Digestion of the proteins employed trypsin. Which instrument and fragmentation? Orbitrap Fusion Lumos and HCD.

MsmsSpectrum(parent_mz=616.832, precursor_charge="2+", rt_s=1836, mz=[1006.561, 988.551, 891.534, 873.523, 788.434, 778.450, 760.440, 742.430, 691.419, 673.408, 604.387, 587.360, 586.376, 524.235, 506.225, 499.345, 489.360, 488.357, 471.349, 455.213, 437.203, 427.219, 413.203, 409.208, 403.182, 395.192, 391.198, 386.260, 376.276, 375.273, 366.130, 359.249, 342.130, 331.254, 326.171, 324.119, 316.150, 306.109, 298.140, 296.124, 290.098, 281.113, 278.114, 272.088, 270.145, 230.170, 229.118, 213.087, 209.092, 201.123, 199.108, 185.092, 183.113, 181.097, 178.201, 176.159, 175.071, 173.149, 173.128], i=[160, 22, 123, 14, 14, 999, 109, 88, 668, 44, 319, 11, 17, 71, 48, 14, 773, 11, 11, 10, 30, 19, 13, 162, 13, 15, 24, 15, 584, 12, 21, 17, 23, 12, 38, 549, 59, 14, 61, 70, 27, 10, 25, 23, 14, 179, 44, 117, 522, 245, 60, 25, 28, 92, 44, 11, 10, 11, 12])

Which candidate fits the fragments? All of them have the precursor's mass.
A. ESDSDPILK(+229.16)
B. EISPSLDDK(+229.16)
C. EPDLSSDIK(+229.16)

Final answer: C, EPDLSSDIK(+229.16).

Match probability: 0.99
Peak assignments: {"376.276": "y_1", "489.360": "y_2", "604.387": "y_3", "691.419": "y_4", "778.450": "y_5", "891.534": "y_6", "1006.561": "y_7", "342.130": "b_3", "455.213": "b_4", "359.249": "y_1-NH3", "471.349": "y_2-H2O", "586.376": "y_3-H2O", "587.360": "y_3-NH3", "673.408": "y_4-H2O", "760.440": "y_5-H2O", "873.523": "y_6-H2O", "988.551": "y_7-H2O", "209.092": "b_2-H2O", "324.119": "b_3-H2O", "437.203": "b_4-H2O", "524.235": "b_5-H2O", "199.108": "a_2", "427.219": "a_4", "173.128": "internal-LS-CO", "175.071": "internal-SS", "183.113": "internal-LS-H2O", "185.092": "internal-PD-CO", "201.123": "internal-LS", "213.087": "internal-PD", "229.118": "internal-DL", "272.088": "internal-SSD-H2O", "290.098": "internal-SSD", "298.140": "internal-DLS-H2O", "316.150": "internal-DLS", "326.171": "internal-PDL", "403.182": "internal-DLSS", "413.203": "internal-PDLS", "230.170": "whole tag"}